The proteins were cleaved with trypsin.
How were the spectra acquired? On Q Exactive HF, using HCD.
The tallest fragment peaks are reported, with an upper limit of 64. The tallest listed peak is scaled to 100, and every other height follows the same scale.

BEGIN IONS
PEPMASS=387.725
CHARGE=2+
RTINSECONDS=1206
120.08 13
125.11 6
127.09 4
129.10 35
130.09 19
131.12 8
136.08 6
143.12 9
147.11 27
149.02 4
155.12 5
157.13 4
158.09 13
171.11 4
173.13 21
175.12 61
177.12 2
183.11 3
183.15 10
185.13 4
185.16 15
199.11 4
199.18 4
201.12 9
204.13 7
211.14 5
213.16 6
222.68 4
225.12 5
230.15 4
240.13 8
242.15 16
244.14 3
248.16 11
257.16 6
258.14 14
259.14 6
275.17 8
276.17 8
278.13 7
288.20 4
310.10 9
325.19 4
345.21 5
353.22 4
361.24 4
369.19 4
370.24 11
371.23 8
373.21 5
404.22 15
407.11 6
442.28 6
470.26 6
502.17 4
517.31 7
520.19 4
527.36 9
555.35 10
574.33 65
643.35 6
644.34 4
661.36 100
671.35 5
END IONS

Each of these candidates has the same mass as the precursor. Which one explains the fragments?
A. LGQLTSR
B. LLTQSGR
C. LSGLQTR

Selected: C, LSGLQTR. Series b and y, matched ions: 3 for A, 2 for B and 9 for C.

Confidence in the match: confident
Peak labels: internal GL-CO 143.12, y1-NH3 158.09, internal GL 171.11, a2 173.13, y1 175.12, b2-H2O 183.11, b2 201.12, a3 230.15, b3-H2O 240.13, internal LQ 242.15, b3 258.14, y2-NH3 259.14, y2 276.17, b4-H2O 353.22, b4 371.23, y3 404.22, y4 517.31, y5 574.33, y6-H2O 643.35, y6 661.36